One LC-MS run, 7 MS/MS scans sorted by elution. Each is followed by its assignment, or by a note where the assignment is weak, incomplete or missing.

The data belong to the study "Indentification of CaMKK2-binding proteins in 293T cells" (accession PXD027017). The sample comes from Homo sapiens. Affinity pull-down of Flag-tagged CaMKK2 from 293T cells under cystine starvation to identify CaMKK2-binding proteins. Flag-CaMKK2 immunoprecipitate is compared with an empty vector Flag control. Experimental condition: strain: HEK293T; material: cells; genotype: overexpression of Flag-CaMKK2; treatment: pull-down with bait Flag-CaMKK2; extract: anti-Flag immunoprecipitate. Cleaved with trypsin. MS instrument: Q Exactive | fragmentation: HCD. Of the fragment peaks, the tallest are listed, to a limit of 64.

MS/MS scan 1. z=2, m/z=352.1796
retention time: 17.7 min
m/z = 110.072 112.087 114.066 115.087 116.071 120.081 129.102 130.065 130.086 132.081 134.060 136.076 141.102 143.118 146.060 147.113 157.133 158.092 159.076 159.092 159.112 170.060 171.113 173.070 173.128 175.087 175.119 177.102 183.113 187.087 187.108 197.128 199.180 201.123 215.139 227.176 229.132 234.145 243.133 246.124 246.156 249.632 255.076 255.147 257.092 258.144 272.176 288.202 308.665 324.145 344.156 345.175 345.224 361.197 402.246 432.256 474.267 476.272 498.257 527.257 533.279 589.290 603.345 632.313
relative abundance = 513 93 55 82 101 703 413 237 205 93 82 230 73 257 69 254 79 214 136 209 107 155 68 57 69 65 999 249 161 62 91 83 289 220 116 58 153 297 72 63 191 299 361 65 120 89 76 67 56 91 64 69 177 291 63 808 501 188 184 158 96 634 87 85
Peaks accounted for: nothing assigned
Top candidate: unknown

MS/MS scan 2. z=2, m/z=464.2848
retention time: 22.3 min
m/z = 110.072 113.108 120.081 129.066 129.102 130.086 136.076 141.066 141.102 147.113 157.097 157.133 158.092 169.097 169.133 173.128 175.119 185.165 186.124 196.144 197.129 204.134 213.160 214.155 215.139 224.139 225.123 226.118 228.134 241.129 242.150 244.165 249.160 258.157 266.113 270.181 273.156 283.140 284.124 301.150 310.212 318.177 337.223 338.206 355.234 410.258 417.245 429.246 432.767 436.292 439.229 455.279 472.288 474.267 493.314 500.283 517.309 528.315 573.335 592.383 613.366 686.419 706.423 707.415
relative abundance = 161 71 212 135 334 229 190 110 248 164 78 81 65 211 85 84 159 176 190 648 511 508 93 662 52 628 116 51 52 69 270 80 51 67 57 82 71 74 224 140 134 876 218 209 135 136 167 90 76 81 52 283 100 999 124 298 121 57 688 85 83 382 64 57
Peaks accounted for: nothing assigned
Top candidate: no peptide assigned

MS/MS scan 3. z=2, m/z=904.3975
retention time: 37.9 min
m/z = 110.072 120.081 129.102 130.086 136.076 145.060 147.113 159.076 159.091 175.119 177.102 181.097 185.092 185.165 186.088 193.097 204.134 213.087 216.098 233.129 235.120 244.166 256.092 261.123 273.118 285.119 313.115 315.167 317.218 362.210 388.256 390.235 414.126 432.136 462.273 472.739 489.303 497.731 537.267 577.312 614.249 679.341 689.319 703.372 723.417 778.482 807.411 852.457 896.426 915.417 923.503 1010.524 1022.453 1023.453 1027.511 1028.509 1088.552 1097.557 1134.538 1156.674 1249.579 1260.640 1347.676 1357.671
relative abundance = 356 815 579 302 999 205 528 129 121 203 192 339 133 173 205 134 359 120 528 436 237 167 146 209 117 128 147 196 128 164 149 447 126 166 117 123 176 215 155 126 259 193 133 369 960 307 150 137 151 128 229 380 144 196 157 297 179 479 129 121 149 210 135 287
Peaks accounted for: nothing assigned
Top candidate: no reliable match

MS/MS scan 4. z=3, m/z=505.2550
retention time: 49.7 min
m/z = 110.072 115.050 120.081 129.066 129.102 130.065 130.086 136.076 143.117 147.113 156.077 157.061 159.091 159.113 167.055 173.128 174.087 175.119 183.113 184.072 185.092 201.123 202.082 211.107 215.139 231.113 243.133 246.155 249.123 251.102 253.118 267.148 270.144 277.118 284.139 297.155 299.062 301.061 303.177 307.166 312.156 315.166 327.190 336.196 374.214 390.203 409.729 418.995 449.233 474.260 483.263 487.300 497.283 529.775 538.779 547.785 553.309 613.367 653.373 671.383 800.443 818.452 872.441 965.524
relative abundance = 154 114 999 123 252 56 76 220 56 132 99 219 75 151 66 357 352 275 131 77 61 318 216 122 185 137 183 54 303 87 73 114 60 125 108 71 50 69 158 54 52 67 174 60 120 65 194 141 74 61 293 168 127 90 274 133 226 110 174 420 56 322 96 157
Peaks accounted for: nothing assigned
Top candidate: none found

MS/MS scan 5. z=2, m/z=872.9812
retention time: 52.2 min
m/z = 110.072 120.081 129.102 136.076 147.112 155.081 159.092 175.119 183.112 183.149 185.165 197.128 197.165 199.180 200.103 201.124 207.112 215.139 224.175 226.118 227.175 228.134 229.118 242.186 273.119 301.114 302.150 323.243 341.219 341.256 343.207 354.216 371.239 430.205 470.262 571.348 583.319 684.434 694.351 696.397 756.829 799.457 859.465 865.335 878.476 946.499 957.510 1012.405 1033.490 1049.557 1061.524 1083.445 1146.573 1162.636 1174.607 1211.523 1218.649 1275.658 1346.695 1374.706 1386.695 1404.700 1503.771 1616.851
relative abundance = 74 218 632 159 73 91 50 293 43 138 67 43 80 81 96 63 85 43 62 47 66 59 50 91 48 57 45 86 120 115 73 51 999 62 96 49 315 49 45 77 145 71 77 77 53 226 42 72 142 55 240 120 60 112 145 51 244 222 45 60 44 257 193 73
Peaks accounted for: nothing assigned
Top candidate: not identified

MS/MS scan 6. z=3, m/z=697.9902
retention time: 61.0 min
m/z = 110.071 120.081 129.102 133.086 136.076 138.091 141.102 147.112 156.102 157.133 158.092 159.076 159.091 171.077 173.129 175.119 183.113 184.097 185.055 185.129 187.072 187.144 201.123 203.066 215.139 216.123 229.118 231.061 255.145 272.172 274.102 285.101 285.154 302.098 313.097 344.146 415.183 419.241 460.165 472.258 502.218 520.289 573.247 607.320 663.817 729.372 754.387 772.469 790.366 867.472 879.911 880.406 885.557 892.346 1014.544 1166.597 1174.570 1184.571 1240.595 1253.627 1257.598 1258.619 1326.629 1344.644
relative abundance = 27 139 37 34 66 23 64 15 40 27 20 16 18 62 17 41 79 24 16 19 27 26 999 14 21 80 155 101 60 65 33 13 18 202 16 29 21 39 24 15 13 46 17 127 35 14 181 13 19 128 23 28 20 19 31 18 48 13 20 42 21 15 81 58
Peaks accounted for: nothing assigned
Top candidate: no peptide assigned

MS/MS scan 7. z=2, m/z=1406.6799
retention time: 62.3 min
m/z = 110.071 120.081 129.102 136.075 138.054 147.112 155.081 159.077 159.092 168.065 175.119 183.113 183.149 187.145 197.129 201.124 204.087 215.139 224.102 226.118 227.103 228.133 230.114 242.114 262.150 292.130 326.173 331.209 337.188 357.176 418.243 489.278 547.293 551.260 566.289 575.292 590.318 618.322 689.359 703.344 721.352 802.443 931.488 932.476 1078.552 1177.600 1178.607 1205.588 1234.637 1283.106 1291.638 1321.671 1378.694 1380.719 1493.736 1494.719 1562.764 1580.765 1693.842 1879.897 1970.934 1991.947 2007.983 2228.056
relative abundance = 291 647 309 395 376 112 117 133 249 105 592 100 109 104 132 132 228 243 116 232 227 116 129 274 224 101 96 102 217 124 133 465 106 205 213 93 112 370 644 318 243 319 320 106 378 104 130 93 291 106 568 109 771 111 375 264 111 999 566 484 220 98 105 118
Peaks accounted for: nothing assigned
Top candidate: no confident match